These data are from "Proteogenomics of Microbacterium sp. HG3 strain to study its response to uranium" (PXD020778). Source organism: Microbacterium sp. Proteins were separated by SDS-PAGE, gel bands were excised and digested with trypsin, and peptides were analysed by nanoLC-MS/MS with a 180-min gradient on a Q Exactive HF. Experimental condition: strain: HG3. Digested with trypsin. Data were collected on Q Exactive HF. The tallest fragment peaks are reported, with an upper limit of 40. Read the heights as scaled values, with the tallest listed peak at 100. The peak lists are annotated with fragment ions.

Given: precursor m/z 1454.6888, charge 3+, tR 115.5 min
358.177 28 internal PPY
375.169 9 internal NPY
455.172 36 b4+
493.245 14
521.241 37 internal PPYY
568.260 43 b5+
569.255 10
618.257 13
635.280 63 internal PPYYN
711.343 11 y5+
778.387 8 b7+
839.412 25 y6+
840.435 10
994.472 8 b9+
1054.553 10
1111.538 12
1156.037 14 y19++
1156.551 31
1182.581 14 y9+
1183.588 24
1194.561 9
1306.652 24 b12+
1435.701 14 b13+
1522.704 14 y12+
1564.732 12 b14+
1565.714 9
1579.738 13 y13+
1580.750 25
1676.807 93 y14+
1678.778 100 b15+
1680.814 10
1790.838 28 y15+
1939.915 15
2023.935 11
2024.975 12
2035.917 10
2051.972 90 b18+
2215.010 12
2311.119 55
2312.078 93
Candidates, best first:
1. DAMHIPITDAQLEENPYLPPYYNPGPQDETIQYMLER (highly likely)
Theoretical neutral mass: 4361.0297 Da
Mass error: +3.4 ppm